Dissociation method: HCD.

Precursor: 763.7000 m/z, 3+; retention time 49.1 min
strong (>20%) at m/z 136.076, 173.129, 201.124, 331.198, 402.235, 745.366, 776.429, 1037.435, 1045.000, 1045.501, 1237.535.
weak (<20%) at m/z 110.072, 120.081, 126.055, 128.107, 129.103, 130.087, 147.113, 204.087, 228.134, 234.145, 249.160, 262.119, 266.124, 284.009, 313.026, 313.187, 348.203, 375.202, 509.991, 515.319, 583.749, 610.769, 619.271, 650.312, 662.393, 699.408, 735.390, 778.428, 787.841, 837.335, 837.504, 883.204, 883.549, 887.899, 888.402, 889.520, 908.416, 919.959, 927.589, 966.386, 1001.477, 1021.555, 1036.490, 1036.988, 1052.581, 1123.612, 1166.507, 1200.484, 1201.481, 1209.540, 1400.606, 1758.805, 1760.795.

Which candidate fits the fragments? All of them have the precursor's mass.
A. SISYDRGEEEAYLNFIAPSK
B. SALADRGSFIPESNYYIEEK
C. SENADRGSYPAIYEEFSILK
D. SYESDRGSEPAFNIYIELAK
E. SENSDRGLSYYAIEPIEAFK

Choice A, SISYDRGEEEAYLNFIAPSK.

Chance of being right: 90%
Ions assigned:
  173.129 a2
  331.198 y3
  402.235 y4
  1045.501 y18^2+i
  136.076 immonium Y
  776.429 y7
  1045.000 y18^2
  1237.535 b11
  201.124 b2
  889.520 y8
  515.319 y5
  1166.507 b10
  1400.606 b12
  662.393 y6
  1052.581 y9
  234.145 y2
  147.113 y1
  375.202 internal LNF
  228.134 internal LN
  120.081 immonium F
  129.103 y1-H2O
  888.402 b15^2+i
  583.749 b10^2
  249.160 y5-H2O^2
  313.187 y3-H2O
  908.416 b8
  887.899 b15^2
  1209.540 a11
  1036.490 y18-NH3^2
  619.271 b11^2
  1001.477 y17^2
  262.119 internal NF
  1123.612 y10
  919.959 y16^2
  130.087 y1-NH3